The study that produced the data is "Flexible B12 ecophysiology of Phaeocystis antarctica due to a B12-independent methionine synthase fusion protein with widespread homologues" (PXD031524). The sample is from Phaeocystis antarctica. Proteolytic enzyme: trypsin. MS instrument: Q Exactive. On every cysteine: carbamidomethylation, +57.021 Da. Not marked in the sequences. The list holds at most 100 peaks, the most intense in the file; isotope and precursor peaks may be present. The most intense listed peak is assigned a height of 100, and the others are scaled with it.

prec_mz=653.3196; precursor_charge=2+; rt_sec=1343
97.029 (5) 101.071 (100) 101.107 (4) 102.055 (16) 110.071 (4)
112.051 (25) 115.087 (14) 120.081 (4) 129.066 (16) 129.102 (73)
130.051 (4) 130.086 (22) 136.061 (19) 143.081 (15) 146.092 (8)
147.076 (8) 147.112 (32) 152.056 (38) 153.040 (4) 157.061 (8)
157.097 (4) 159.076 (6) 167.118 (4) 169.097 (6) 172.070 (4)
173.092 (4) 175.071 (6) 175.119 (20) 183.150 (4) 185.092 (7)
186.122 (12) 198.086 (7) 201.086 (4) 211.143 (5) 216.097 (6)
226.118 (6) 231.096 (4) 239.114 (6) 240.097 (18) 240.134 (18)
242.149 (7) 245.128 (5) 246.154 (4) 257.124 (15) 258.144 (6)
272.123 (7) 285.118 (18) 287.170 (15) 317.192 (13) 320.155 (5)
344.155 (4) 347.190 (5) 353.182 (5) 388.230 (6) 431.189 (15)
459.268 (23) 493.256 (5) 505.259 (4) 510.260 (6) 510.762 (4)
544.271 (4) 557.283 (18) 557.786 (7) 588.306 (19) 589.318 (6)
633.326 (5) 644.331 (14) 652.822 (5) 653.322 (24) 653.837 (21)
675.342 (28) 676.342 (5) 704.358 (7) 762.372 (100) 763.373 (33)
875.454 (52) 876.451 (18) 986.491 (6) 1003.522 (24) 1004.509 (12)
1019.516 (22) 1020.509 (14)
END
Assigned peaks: 175.119 -> y(1) | 246.154 -> y(2) | 317.192 -> y(3) | 388.230 -> y(4) | 459.268 -> y(5) | 588.306 -> y(6) | 675.342 -> y(7) | 762.372 -> y(8) | 875.454 -> y(9) | 1003.522 -> y(10) | 175.071 -> b(2) | 431.189 -> b(4) | 544.271 -> b(5) | 986.491 -> y(10)-NH3 | 493.256 -> y(10)-H2O++ | 557.283 -> y(11)-H2O++ | 157.061 -> b(2)-H2O | 285.118 -> b(3)-H2O | 147.076 -> a(2) | 653.322 -> precursor++ | 272.123 -> internal EAA | 344.155 -> internal SQQ | 101.071 -> Q immonium | 102.055 -> E immonium | 557.786 -> y(11)-H2O++ 13C | 676.342 -> y(7) 13C | 763.373 -> y(8) 13C | 876.451 -> y(9) 13C
Hits:
#1 SSQQLSSEAAAAR: 90%
Modified residues: none
Error: -5.7 ppm
Cleavages seen: 11 of 12
Protein: Uncharacterized protein (PANT1444_LOCUS7930, A0A7S0EG51)
Organism: Phaeocystis antarctica
Observed mass: 1304.625 Da
Order not fixed by the main ion series: none
Apparently also in the isolation window: KGTPFAAQSAAEK [z=2] - 147.112 -> y(1) | 186.122 -> b(2) | 287.170 -> b(3) | 347.190 -> y(3) | 505.259 -> y(5) | 704.358 -> y(7) | 1019.516 -> y(10)